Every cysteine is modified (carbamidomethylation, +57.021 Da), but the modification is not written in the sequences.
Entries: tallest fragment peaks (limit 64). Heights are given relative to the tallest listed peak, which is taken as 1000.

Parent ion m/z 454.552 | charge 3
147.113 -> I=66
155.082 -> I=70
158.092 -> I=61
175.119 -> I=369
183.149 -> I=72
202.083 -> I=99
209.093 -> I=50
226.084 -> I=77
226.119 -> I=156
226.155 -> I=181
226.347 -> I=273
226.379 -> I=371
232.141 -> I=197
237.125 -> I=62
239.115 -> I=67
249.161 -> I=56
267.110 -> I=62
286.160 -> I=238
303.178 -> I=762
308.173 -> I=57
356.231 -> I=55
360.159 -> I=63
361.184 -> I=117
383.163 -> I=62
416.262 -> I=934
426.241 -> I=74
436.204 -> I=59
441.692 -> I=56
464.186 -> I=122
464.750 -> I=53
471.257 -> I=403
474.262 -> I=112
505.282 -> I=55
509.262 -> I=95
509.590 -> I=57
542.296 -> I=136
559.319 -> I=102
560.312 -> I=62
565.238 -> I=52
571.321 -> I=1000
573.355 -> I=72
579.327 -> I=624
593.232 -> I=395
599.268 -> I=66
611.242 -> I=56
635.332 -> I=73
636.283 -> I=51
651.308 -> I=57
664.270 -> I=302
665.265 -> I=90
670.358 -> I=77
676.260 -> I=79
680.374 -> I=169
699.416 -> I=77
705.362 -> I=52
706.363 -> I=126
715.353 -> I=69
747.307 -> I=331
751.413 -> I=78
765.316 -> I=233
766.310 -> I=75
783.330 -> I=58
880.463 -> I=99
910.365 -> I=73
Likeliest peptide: ENTHEATYIQR
ID confidence: confident
Modifications: none | Backbone bonds with an ion: 8 of 10 | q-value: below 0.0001 | Source protein: Phosphatidylinositol 4-phosphate 3-kinase C2 domain-containing subunit beta (PIK3C2B, O00750) | Location: 1394-1404 | Protein's organism: Homo sapiens
Matched peaks: 158.092 y1-NH3, 175.119 y1, 226.084 b2-H2O, 239.115 internal TH, 267.110 internal HE, 303.178 y2, 383.163 b7-H2O 2+, 416.262 y3, 464.186 b4-H2O, 509.262 y8 2+, 579.327 y4, 593.232 b5-H2O, 611.242 b5, 664.270 b6-H2O, 680.374 y5, 751.413 y6, 765.316 b7-H2O, 766.310 b7-NH3, 783.330 b7, 880.463 y7

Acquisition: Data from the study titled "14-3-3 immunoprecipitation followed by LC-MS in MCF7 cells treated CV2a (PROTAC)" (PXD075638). Species: Homo sapiens. Recorded for this sample: strain: MCF7; material: cells; extract: pan-14-3-3 immunoprecipitation. Digestion protease: trypsin. Mass spectrometer: Orbitrap Exploris 480. Fragmentation method: HCD.